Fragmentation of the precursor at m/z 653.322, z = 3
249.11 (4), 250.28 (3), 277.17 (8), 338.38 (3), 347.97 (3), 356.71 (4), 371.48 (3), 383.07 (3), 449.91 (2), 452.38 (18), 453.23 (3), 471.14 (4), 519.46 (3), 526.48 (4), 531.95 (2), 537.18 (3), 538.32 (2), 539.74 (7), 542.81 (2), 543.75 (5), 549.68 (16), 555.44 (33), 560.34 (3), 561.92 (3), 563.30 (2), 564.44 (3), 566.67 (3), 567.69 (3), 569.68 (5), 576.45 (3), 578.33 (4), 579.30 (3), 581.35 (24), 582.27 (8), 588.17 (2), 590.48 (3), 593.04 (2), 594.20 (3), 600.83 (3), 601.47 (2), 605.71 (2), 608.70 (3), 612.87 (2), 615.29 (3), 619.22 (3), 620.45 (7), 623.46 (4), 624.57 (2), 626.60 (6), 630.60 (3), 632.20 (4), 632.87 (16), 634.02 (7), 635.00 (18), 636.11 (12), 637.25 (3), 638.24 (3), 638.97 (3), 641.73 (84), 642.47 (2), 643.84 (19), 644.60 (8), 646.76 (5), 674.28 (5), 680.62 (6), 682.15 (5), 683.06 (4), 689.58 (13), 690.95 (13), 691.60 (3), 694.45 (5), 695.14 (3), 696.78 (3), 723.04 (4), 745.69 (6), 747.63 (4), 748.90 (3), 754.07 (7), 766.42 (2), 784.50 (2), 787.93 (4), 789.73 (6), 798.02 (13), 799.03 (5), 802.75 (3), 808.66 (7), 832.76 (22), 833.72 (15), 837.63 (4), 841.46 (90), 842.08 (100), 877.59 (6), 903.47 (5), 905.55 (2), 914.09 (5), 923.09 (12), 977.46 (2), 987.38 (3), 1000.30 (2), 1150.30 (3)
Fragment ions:
ion	m/z
y2	338.38
y3	452.38
y4	581.35
y5	694.45
y11^2	690.95
y13^2	798.02
y14^2	841.46
y15^2	923.09
b2	277.17
b5	578.33
b11^2	632.87
b12^2	689.58
y14-H2O^2	832.76
y14-H2O^3	555.44
y3 13C	453.23
y4 13C	582.27
Proposed sequence: LYSTIEEADKNLENYR
Estimated confidence: 99%
Also possible: none
Mods: none | Monoisotopic mass: 1956.9429 Da | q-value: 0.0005 | Taxon: Butyrivibrio fibrisolvens | Observed mass: 1956.944 Da

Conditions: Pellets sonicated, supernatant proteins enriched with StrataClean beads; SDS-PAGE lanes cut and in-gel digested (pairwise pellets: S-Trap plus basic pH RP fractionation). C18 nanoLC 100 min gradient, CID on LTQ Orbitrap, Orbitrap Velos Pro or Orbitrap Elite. Digestion of the proteins employed trypsin. Fragmentation = CID. Fragment m/z values are accurate only to about 0.5.